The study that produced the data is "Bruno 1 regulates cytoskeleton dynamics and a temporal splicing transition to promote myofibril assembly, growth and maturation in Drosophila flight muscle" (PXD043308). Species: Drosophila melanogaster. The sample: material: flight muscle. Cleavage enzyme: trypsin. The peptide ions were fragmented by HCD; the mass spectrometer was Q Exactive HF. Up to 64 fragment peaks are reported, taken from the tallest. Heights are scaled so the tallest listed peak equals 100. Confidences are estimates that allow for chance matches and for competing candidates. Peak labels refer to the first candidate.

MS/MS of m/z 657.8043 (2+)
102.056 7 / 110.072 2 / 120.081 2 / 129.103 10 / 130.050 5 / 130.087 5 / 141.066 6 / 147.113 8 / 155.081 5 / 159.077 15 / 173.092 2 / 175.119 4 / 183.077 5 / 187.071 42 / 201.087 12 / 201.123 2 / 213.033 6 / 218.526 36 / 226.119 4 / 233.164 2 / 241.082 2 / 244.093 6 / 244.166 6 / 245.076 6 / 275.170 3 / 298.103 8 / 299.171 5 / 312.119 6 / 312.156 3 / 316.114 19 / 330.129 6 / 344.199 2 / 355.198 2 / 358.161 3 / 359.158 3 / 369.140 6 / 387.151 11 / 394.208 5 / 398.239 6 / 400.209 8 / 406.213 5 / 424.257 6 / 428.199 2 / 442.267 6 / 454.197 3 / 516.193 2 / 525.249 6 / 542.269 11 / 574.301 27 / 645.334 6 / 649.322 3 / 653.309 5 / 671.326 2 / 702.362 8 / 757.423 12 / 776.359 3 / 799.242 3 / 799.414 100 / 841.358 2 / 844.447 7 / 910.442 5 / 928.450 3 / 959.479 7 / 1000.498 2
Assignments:
* 147.113 = y1 +K
* 275.170 = y3 +GA
* 406.213 = y4 +M
* 574.301 = y6 +PA
* 645.334 = y7 +A
* 702.362 = y8 +G
* 799.414 = y9 +P
* 400.209 = y9 2+
* 928.450 = y10 +E
* 187.071 = b2 +GE
* 316.114 = b3 +E
* 387.151 = b4 +A
* 516.193 = b5 +E
* 129.103 = y1-H2O
* 130.087 = y1-NH3
* 201.123 = y2-NH3
* 910.442 = y10-H2O
* 298.103 = b3-H2O
* 369.140 = b4-H2O
* 159.077 = a2
* 359.158 = a4
* 155.081 = internal PG
* 173.092 = internal EA-CO
* 183.077 = internal EA-H2O
* 201.087 = internal EA
* 226.119 = internal PGA
* 312.119 = internal EEA-H2O
* 330.129 = internal EEA
* 394.208 = internal PGAPA
* 428.199 = internal PAMGA
* 525.249 = internal PGAPAM
* 102.056 = imm(E)
Best match: GEEAEPGAPAMGAK - 99%
Modified residues: none | Calculated mass: 1313.5922 Da | Backbone bonds with an ion: 10 of 13 | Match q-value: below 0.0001